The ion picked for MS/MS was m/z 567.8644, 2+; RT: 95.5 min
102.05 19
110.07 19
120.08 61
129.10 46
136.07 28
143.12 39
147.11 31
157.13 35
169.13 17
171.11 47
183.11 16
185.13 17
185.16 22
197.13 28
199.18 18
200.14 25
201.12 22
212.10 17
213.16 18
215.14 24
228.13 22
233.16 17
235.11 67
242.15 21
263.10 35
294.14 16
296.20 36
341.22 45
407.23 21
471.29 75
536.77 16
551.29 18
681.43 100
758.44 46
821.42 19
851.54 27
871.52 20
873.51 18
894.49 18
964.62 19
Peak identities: 147.11 [y1] | 471.29 [y4] | 681.43 [y6] | 851.54 [y8] | 964.62 [y9] | 171.11 [b2] | 341.22 [b4] | 129.10 [y1-18] | 143.12 [a2]
Assignment: AVLGLPIPNIK [almost certain, 99%]
Modifications: none
Elemental formula: C54H95N13O13
Calculated mass: 1133.7172 Da
Precursor error: -2.6 ppm
Explained intensity: 36%
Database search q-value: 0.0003
Precursor neutral mass: 1133.714 Da
Stretches of unproven order: A1-V2, P6-I7, P8-I10

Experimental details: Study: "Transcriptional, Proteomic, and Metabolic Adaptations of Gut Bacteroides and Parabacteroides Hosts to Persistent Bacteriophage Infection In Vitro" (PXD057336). The peptides result from digestion with trypsin. Peptides were fragmented with HCD and the spectra were recorded on Orbitrap Exploris 480.